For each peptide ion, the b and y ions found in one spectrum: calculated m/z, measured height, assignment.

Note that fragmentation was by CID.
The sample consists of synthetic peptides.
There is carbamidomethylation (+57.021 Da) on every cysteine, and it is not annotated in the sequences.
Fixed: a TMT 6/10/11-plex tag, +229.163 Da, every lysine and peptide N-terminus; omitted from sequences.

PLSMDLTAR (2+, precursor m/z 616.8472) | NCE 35
773.406=100 [b5],
460.288=83 [y4],
230.648=27 [y4^2+],
793.387=12 [y7],
527.339=11 [b3],
440.307=10 [b2],
886.491=10 [b6],
987.538=10 [b7],
1058.575=10 [b8],
658.380=8 [b4],
575.315=7 [y5],
706.355=6 [y6],
906.471=4 [y8],
246.156=3 [y2],
175.119=2 [y1],
347.204=2 [y3]

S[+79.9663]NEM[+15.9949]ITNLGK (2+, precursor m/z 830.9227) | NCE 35
761.472=100 [y5],
433.297=88 [y2],
640.254=63 [b3],
376.276=50 [y1],
660.424=43 [y4],
787.289=43 [b4],
900.374=40 [b5],
874.556=39 [y6],
1021.591=34 [y7],
397.169=32 [b1],
546.381=31 [y3],
1264.677=31 [y9],
1228.548=25 [b8],
1115.464=19 [b7],
1285.570=15 [b9],
1150.634=14 [y8],
511.211=3 [b2],
1001.421=3 [b6],
575.821=2 [y8^2+]

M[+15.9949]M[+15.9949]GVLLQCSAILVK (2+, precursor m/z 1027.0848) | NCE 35
376.276=100 [y1],
588.428=64 [y3],
859.581=55 [y6],
1147.671=45 [y8],
1677.894=45 [b13],
475.344=36 [y2],
906.499=36 [b6],
1260.755=36 [y9],
1373.839=36 [y10],
701.512=27 [y4],
793.415=27 [b5],
1465.741=27 [b11],
680.331=18 [b4],
772.549=18 [y5],
1529.929=18 [y12],
1578.826=18 [b12],
1676.964=18 [y13],
377.206=9 [b1],
524.241=9 [b2],
687.423=9 [y10^2+],
1352.657=9 [b10]

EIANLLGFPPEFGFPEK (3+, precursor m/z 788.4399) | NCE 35
638.842=100 [y9^2+],
1087.635=52 [b8],
602.371=25 [y3],
770.461=16 [b5],
806.461=9 [y5],
940.567=8 [b7],
1276.677=8 [y9],
883.545=7 [b6],
712.377=6 [y10^2+],
740.887=6 [y11^2+],
376.276=5 [y1],
749.440=4 [y4],
657.377=3 [b4],
1179.625=3 [y8],
301.689=2 [y3^2+],
505.318=2 [y2],
543.334=2 [b3],
953.529=2 [y6],
375.223=1 [y4^2+],
472.297=1 [b2],
477.268=1 [y6^2+]

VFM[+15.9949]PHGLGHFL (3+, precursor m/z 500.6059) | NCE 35
611.324=100 [b9^2+],
457.741=41 [b6^2+],
279.170=16 [y2],
473.251=11 [y4],
542.794=9 [b8^2+],
643.356=9 [y6],
684.858=7 [b10^2+],
623.342=6 [b3],
429.231=4 [b5^2+],
514.283=4 [b7^2+],
476.307=3 [b2],
439.238=2 [y8^2+],
586.335=2 [y5],
780.415=1 [y7],
857.454=1 [b5],
877.468=1 [y8]